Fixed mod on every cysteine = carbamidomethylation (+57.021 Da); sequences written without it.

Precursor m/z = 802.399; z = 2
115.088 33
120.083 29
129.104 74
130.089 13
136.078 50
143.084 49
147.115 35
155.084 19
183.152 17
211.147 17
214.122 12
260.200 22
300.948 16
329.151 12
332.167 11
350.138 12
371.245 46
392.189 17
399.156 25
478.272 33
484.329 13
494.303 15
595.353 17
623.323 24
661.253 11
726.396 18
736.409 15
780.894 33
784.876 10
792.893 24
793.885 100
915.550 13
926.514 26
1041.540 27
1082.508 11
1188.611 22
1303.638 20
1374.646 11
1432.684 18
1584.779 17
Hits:
  (carb)-KEDFDSLMTSFLK, 0.90
PTMs: carbamylation on the N-terminus; Chemical formula: C71H110N16O24S; Theoretical neutral mass: 1602.7600 Da; Intensity explained: 50%; Bonds covered: 10 of 12; From protein: RNA-binding protein S1 (CKN69_09270, A0A2R8A3D4); Residues: 129-141; Species: Carnobacterium divergens; Measured neutral mass: 1602.783 Da; Residues the ladder does not order: S6-L7, S10-F11
Peak assignments: 120.083: imm F, 129.104: y1-H2O, 130.089: y1-NH3, 147.115: y1, 260.200: y2, 332.167: int. SLM, 350.138: int. FDS, 399.156: b3-NH3, 494.303: y4, 595.353: y5, 661.253: b5-NH3, 726.396: y6, 793.885: precursor-NH3^2+, 926.514: y8, 1041.540: y9, 1188.611: y10, 1303.638: y11, 1432.684: y12

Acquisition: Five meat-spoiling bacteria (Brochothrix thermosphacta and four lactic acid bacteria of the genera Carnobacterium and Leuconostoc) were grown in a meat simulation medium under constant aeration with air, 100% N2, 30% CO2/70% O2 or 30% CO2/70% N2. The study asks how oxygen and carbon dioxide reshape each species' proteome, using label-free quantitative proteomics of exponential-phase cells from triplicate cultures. Conditions of this sample: material: bacterial cells; medium: meat simulation medium; time: exponential growth phase. Peptides were produced with trypsin as the protease. The peptide ions were fragmented by HCD; the mass spectrometer was Q Exactive HF-X.